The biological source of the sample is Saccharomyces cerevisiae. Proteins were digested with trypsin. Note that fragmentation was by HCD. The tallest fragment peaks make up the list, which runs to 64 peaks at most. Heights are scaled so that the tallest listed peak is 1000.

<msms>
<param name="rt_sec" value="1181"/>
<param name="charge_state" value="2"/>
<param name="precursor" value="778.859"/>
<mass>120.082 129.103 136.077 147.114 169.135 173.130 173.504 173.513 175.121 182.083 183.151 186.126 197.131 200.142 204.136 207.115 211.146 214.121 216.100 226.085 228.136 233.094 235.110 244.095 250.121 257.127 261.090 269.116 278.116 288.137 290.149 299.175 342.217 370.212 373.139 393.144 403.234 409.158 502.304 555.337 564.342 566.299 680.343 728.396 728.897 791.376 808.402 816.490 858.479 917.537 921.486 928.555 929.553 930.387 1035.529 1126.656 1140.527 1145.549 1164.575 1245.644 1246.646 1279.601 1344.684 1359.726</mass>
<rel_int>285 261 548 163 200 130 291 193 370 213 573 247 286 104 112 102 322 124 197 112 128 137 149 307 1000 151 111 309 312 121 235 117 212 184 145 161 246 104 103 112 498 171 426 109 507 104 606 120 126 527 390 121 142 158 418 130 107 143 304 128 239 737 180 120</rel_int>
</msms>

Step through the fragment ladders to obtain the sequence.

A precursor at m/z 778.859 with charge 2+ means a neutral mass of 1555.703 Da.

Start at 19.018 (water plus a proton) and follow the y series from the C-terminus:
y1 175.121: +156.103 = R
y2 290.149: +115.028 = D
y3 403.234: +113.085 = L/I
y4 566.299: +163.065 = Y
y5 680.343: +114.044 = N
y6 808.402: +128.059 = Q
y7 921.486: +113.084 = L/I
y8 1035.529: +114.043 = N
y9 1164.575: +129.046 = E
y10 1279.601: +115.026 = D
What remains between the final y ion and the whole peptide (MH+)? 277.11 = a gap (could be N + Y, in either order)

b ladder, starting at 1.007 for a proton, read from the N-terminus:
b2 278.116: +277.109 = a gap (could be N + Y, in either order)
b3 393.144: +115.028 = D

Sequence with mass gaps: [277.109 Da]DENLQNYLDR. L stands for leucine or isoleucine, which have the same mass.

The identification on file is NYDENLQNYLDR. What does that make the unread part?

The gap of 277.109 is NY, calculated 277.106.
Peptide mass: 1555.690 Da (calculated).

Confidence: firm, 99%
Ions assigned: 136.077 [immonium Y]; 175.121 [y1]; 250.121 [a2]; 261.090 [b2-NH3]; 278.116 [b2]; 290.149 [y2]; 393.144 [b3]; 403.234 [y3]; 566.299 [y4]; 680.343 [y5]; 791.376 [y6-NH3]; 808.402 [y6]; 921.486 [y7]; 1035.529 [y8]; 1164.575 [y9]; 1279.601 [y10]